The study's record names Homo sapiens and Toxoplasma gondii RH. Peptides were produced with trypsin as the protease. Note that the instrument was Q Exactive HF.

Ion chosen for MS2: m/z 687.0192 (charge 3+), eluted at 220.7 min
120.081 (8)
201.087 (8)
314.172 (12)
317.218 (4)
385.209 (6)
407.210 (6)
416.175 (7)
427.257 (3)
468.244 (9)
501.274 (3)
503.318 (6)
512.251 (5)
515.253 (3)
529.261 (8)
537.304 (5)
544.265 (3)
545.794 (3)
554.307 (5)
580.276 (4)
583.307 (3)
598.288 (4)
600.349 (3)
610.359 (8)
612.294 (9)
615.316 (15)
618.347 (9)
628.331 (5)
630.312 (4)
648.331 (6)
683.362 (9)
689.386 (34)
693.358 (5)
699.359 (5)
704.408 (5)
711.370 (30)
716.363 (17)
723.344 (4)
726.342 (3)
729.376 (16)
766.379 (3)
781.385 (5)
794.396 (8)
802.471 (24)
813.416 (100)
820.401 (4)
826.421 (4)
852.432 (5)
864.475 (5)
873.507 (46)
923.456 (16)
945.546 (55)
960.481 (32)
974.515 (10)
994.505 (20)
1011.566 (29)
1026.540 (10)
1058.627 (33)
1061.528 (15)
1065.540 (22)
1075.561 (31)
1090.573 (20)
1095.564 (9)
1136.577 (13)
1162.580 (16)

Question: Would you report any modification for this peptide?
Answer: No.

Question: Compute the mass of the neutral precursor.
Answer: The value is 2058.036 Da, the product of (m/z − 1.00728) and 3.

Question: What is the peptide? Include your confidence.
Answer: TGEQLTVPATTFPTFSFSK
Confidence: high, 99%

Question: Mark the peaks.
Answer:
  120.081 imm F
  407.210 y_7(2+)
  416.175 b_4
  468.244 y_4
  529.261 b_5
  580.276 int PTFSF
  598.288 y_5-17
  612.294 b_6-18
  615.316 y_5
  630.312 b_6
  711.370 b_7-18
  716.363 y_6
  729.376 b_7
  813.416 y_7
  826.421 b_8
  960.481 y_8
  1061.528 y_9
  1162.580 y_10
Another precursor seems to contribute: AEILAAIADSVAVK [z=2] - b_2 201.087, b_3 314.172, y_3 317.218, b_4 427.257, y_5 503.318, y_6 618.347, y_7 689.386, y_8 802.471, y_9 873.507